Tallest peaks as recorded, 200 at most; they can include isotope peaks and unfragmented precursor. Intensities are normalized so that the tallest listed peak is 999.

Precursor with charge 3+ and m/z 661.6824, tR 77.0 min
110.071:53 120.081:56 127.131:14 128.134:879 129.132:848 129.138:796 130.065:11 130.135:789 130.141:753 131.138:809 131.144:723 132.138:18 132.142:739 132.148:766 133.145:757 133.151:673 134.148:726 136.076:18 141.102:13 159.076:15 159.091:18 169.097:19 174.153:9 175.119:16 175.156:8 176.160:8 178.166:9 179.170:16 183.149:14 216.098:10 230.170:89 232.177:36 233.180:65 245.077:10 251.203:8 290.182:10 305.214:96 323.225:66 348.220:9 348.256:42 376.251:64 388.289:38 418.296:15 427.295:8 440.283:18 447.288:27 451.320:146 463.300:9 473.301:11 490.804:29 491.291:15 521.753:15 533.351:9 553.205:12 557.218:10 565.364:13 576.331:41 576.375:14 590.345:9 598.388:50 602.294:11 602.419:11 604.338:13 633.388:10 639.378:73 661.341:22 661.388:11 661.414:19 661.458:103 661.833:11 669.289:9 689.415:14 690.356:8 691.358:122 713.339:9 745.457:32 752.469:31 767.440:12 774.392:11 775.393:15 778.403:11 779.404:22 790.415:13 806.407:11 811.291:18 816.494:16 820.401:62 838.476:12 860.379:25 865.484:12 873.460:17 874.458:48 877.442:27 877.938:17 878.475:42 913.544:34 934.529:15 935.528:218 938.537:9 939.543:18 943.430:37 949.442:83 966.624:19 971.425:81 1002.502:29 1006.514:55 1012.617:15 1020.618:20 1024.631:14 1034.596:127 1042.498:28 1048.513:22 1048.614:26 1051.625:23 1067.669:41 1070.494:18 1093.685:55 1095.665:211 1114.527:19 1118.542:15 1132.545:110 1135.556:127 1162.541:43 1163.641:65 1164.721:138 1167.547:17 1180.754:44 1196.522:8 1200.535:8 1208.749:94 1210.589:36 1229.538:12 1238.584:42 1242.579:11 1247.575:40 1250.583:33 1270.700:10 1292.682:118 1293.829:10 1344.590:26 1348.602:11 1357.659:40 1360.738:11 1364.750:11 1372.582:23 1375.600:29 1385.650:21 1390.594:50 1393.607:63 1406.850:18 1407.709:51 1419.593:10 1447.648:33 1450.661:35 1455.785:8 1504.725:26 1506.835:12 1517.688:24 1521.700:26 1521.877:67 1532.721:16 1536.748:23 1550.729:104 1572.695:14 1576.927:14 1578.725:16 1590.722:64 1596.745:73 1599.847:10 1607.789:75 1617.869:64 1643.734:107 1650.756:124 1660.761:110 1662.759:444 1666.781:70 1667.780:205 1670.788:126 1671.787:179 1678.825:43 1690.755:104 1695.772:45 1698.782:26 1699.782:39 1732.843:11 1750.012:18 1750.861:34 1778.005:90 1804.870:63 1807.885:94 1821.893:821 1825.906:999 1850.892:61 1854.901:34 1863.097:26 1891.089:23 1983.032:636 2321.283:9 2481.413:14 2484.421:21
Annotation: none made
Proposed peptide: unassigned
Precursor neutral mass: 1982.025 Da

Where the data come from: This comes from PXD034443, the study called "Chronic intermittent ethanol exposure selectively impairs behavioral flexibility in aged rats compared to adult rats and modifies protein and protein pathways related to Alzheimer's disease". The sample is from Rattus norvegicus. Experimental condition: material: hippocampus; time: aged (70 weeks old at start); tmt mix: ethanol gavage and water gavage rats; fraction: 19. Digestion was done with trypsin. Instrument | Q Exactive HF.